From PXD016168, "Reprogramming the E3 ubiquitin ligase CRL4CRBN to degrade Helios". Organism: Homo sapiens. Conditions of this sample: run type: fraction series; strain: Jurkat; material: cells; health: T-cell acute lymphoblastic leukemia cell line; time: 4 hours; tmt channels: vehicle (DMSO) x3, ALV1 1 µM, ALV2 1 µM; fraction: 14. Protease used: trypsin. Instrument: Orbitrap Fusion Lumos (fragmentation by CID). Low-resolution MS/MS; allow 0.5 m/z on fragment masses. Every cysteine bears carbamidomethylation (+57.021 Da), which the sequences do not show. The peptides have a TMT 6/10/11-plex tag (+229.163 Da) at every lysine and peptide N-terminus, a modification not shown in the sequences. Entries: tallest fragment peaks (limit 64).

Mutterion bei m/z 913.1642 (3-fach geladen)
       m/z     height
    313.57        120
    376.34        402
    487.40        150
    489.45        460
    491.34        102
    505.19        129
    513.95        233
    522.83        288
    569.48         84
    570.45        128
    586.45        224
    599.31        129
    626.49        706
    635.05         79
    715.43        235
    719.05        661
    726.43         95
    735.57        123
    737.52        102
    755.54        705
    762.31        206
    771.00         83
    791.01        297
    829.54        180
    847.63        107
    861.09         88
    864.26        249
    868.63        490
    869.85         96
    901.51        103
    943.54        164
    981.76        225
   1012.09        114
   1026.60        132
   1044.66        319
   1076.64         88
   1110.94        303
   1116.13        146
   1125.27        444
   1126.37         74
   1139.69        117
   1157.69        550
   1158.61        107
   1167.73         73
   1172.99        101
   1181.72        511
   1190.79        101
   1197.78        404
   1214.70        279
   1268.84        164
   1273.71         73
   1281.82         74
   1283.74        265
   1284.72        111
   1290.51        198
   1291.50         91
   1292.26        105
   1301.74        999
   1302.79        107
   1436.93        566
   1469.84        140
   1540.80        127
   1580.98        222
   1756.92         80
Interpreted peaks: 1301.74 = b(10), 626.49 = y(3), 755.54 = y(4), 719.05 = y(11)^2+, 1436.93 = y(11), 1157.69 = b(8), 1181.72 = b(20)^2+, 868.63 = y(5), 489.45 = y(2), 1125.27 = b(19)^2+, 1197.78 = y(8), 376.34 = y(1), 1044.66 = b(7), 1110.94 = y(7), 791.01 = y(13)^2+, 522.83 = b(7)^2+, 1214.70 = b(9), 1283.74 = b(10)-H2O, 715.43 = b(4), 981.76 = y(6), 586.45 = b(3), 1580.98 = y(13), 829.54 = b(5), 943.54 = b(6), 1268.84 = y(9), 487.40 = b(2), 1116.13 = b(19)-H2O^2+, 1469.84 = b(12), 1026.60 = b(7)-H2O, 599.31 = y(15)^3+ or y(8)^2+, 1540.80 = b(13), 735.57 = b(12)^2+, 1139.69 = b(8)-H2O, 1012.09 = y(17)^2+, 1284.72 = b(10)-H2O isotope, 1158.61 = b(8) isotope, 847.63 = y(14)^2+, 1302.79 = b(10) isotope, 737.52 = y(4)-H2O, 491.34 = y(6)^2+, 1190.79 = y(20)^2+, 726.43 = b(12)-H2O^2+, 1076.64 = y(18)^2+, 569.48 = b(3)-NH3, 771.00 = b(13)^2+, 1756.92 = b(15), 635.05 = y(9)^2+, 1273.71 = a(10)
Ranked matches:
1) QEVENNTLGSPAASELLEHLK, 0.99
PTMs: only the fixed ones | Precursor mass error: +0.3 ppm | Cleavages seen: 19 of 20 | Protein match: Lariat debranching enzyme (DBR1, Q9UK59) | Position in protein: 198-218 | Organism: Homo sapiens